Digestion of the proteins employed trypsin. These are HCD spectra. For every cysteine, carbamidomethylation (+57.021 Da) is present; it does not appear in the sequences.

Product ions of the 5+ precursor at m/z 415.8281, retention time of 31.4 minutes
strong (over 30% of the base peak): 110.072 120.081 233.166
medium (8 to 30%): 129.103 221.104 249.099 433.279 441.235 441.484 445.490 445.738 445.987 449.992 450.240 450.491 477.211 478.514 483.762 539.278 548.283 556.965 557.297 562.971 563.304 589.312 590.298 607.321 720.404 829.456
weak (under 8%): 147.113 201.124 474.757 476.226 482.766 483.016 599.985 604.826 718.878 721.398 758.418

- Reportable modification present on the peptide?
  No, nothing to report.

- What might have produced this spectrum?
  FIQHLDLIEHASTHTGKK
Reliability: 99%

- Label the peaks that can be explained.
  147.113 (y1) | 433.279 (y4) | 758.418 (y7) | 829.456 (y8) | 483.762 (y9(2+)) | 548.283 (y10(2+)) | 604.826 (y11(2+)) | 718.878 (y13(2+)) | 562.971 (y15(3+)) | 129.103 (y1-H2O) | 474.757 (y9-H2O(2+)) | 539.278 (y10-H2O(2+)) | 233.166 (a2) | 110.072 (immonium H) | 120.081 (immonium F) | 563.304 (y15(3+)+i)

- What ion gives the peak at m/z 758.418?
  What appears at m/z 758.418 is y7, namely the last 7 residues (STHTGKK), charge 1+.

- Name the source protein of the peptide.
  Zinc finger and SCAN domain-containing protein 26 (ZSCAN26, Q16670), residues 240 to 257.

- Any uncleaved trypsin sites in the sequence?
  Count: 1. Location: after K17.

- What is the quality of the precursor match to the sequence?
  Calc. m/z 415.8265, error +3.9 ppm.